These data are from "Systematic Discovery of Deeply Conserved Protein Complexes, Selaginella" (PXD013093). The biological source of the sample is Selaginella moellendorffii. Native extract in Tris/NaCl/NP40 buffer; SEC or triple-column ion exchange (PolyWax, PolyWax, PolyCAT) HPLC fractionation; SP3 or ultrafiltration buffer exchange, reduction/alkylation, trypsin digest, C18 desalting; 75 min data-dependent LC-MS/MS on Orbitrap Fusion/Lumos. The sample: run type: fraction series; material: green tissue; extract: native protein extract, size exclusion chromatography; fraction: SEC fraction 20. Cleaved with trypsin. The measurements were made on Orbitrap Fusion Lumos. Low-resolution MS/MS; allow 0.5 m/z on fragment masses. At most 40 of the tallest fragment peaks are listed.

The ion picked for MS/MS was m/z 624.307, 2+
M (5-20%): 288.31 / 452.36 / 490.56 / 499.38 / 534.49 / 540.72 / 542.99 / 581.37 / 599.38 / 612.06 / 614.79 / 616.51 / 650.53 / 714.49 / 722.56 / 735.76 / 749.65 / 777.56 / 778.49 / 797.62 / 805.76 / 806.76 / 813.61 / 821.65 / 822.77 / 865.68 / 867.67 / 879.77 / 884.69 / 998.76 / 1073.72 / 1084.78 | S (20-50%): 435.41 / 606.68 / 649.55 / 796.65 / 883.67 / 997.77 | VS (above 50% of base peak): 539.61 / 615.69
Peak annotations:
m/z 288.31: y2
m/z 435.41: y3
m/z 452.36: b4
m/z 490.56: y8-H2O²⁺
m/z 499.38: y8²⁺
m/z 534.49: y4
m/z 542.99: y9²⁺
m/z 581.37: b5-H2O
m/z 599.38: b5
m/z 615.69: p-H2O²⁺
m/z 649.55: y5
m/z 650.53: y5 13C
m/z 714.49: b6
m/z 796.65: y6
m/z 797.62: y6 13C
m/z 813.61: b7
m/z 865.68: y7-H2O
m/z 883.67: y7
m/z 884.69: y7 13C
m/z 997.77: y8
m/z 998.76: y8 13C
m/z 1073.72: b9
m/z 1084.78: y9
Best candidate: YSNSFDVFIR, probability 99%
Chemical formula: C58H82N14O17
Calculated mass: 1246.5982 Da
Backbone bonds with an ion: 9 of 9
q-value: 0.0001